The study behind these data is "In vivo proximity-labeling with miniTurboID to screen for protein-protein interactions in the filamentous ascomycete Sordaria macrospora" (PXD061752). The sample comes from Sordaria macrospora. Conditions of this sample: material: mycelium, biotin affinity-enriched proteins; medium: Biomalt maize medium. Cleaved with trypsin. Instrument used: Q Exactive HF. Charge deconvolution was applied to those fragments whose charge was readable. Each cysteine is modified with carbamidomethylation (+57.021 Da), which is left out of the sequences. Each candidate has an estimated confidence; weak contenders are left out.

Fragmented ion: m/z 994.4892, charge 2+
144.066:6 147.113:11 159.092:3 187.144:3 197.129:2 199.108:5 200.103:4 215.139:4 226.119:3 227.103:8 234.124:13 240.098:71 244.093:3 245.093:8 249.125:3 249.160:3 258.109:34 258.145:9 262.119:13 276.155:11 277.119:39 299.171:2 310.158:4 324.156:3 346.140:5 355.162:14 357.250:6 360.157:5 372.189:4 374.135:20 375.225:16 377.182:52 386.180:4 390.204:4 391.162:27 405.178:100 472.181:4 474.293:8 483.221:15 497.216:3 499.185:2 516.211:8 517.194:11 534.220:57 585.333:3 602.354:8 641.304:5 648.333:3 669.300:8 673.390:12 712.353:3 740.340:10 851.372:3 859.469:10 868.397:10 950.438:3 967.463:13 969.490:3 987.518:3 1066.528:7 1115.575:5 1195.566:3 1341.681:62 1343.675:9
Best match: (+42.01)-TNFEIPEQQWAQVVEK
ID confidence: 0.99
Error: -2.4 ppm
Backbone bonds with an ion: 12 of 15
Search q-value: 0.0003
Protein match: alcohol dehydrogenase (SMACR_02442, A0A8S8ZTK0)
Protein positions: 2-17
Taxon: Sordaria macrospora
Neutral mass: 1986.964 Da
Residues whose order the peaks leave open: P6-Q9
Fragment assignments: 147.113 [y(1)] | 276.155 [y(2)] | 375.225 [y(3)] | 474.293 [y(4)] | 602.354 [y(5)] | 673.390 [y(6)] | 859.469 [y(7)] | 1341.681 [y(11)] | 144.066 [b(1)] | 258.109 [b(2)] | 405.178 [b(3)] | 534.220 [b(4)] | 258.145 [y(2)-H2O] | 240.098 [b(2)-H2O] | 516.211 [b(4)-H2O] | 517.194 [b(4)-NH3] | 377.182 [a(3)] | 199.108 [int PE-CO] | 200.103 [int AQ] | 227.103 [int PE] | 234.124 [int NF-CO] | 249.125 [int FE-CO] | 262.119 [int NF] | 277.119 [int FE] | 299.171 [int AQV] | 355.162 [int PEQ] | 372.189 [int FEI-H2O] | 386.180 [int QWA] | 390.204 [int FEI] | 391.162 [int NFE] | 483.221 [int PEQQ] | 669.300 [int PEQQW] | 740.340 [int PEQQWA] | 159.092 [imm W]